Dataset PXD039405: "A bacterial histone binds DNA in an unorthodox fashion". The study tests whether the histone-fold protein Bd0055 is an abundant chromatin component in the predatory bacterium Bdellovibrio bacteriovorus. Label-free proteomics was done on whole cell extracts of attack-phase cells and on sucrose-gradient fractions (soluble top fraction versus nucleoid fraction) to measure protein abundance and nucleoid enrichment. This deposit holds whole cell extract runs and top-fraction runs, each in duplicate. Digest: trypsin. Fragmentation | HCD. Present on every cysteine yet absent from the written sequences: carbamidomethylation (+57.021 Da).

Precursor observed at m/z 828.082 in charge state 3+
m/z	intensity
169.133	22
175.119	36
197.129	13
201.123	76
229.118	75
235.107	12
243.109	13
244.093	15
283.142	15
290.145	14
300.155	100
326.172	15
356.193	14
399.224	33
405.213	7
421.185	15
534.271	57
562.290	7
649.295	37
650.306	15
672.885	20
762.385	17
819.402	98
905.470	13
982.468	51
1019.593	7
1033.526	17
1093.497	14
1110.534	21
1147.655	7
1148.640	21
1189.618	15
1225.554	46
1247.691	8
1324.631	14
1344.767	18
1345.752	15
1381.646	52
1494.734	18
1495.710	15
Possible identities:
- DIAVYALNQLGVDQYGLDLMDR - 0.99
Modified residues: none | Chemical formula: C109H172N28O36S | Explained intensity: 78% | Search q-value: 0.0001 | Protein match: Holliday junction branch migration complex subunit RuvB (ruvB, P61529) | Precursor neutral mass: 2481.224 Da
Ion assignments:
169.133	22	n/a
175.119	36	y1
197.129	13	n/a
201.123	76	a2
229.118	75	b2
235.107	12	internal-YA
243.109	13	internal-NQ
244.093	15	internal-DQ
283.142	15	n/a
290.145	14	y2
300.155	100	b3
326.172	15	n/a
356.193	14	internal-LNQ
399.224	33	b4
405.213	7	internal-AVYA
421.185	15	y3
534.271	57	y4
562.290	7	b5
649.295	37	y5
650.306	15	n/a
672.885	20	n/a
762.385	17	y6
819.402	98	y7
905.470	13	n/a
982.468	51	y8
1019.593	7	n/a
1033.526	17	n/a
1093.497	14	y9-NH3
1110.534	21	y9
1147.655	7	n/a
1148.640	21	n/a
1189.618	15	n/a
1225.554	46	y10
1247.691	8	n/a
1324.631	14	y11
1344.767	18	n/a
1345.752	15	n/a
1381.646	52	y12
1494.734	18	y13
1495.710	15	n/a